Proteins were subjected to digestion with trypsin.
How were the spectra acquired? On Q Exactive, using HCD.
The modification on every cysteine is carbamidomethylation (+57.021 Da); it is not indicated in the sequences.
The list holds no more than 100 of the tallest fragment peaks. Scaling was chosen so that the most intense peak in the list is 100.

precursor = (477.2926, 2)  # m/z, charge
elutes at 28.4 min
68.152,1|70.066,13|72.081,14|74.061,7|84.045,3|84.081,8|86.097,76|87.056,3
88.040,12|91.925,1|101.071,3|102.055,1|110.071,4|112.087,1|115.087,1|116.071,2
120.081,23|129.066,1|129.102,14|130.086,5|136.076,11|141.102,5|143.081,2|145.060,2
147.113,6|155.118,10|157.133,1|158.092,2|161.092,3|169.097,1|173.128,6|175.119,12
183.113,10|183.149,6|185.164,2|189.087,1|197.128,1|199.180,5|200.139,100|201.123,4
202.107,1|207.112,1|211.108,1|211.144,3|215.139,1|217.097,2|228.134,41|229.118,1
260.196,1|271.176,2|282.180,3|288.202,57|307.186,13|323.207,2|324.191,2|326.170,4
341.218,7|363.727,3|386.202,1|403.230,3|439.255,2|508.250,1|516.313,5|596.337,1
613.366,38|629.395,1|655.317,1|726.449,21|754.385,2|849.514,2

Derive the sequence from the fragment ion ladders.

For the precursor at m/z 477.2926 in charge state 2+, the neutral mass is 952.571 Da.

The y-ion series, read from the C-terminus, with a start of 19.018 (water plus a proton):
y1 175.119: +156.101 = R
y2 288.202: +113.083 = L/I
y3 403.230: +115.028 = D
y4 516.313: +113.083 = L/I
y5 613.366: +97.053 = P
y6 726.449: +113.083 = L/I
Last y -> MH+ (whole peptide): 227.13 = tentatively A + R, or L/I + N, or Q + V, order unknown

b series read N-terminus first; origin at a proton (1.007):
b2 228.134: +227.127 = tentatively A + R, or L/I + N, or Q + V, order unknown
b3 341.218: +113.084 = L/I

What the steps support is (227.127 Da)LPLDLR; they leave the rest open. Any L could be I.

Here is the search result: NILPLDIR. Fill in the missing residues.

Gap 227.127 -> NI (227.127)
Whole peptide: calculated 952.571 Da, measured 952.571.

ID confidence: near certain
What each peak is: 175.119 is y1, 288.202 is y2, 403.230 is y3, 516.313 is y4, 613.366 is y5, 307.186 is y5^2, 726.449 is y6, 363.727 is y6^2, 228.134 is b2, 341.218 is b3, 158.092 is y1-17, 271.176 is y2-17, 386.202 is y3-17, 596.337 is y5-17, 211.108 is b2-17, 323.207 is b3-18, 324.191 is b3-17, 87.056 is a1, 200.139 is a2, 183.149 is internal LP-28, 201.123 is internal LD-28, 211.144 is internal LP, 229.118 is internal LD, 326.170 is internal PLD, 439.255 is internal LPLD, 70.066 is immonium P, 86.097 is immonium L/I, 88.040 is immonium D, 112.087 is immonium R-17